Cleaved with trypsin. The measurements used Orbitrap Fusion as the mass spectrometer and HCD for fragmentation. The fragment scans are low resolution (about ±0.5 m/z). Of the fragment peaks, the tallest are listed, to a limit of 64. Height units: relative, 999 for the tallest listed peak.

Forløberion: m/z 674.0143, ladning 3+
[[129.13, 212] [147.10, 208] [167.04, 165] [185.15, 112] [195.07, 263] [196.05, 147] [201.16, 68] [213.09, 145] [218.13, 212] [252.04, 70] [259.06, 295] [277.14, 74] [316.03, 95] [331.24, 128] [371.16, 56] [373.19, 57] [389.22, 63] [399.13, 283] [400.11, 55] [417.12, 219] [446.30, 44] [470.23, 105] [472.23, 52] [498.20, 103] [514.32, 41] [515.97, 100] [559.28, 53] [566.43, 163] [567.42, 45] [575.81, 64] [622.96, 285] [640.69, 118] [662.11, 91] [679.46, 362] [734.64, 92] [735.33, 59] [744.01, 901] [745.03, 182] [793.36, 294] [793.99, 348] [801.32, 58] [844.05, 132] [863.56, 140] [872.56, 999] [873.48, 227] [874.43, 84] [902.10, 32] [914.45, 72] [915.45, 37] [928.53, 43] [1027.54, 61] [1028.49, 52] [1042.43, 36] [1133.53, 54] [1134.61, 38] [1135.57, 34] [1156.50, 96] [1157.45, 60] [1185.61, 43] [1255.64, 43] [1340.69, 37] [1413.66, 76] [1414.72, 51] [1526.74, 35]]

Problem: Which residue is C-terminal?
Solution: K (lysine).

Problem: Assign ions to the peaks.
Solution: 129.13 [y(1)-H2O], 147.10 [y(1)], 201.16 [y(2)-NH3], 218.13 [y(2)], 259.06 [b(2)-H2O], 277.14 [b(2)], 316.03 [b(3)-H2O], 331.24 [y(3)], 373.19 [y(7) 2+], 417.12 [b(4)-H2O], 446.30 [y(4)], 515.97 [y(9) 2+], 559.28 [y(5)], 566.43 [y(10) 2+], 622.96 [y(11) 2+], 679.46 [y(12) 2+], 744.01 [y(13) 2+], 793.36 [y(14) 2+], 844.05 [y(15) 2+], 863.56 [y(16)-H2O 2+], 872.56 [y(16) 2+], 902.10 [b(16) 2+], 928.53 [b(17)-H2O 2+], 1340.69 [y(12)-NH3]

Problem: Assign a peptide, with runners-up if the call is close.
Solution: EM(+15.99)GTVELLTREGEIDIAK
Estimated confidence: 0.99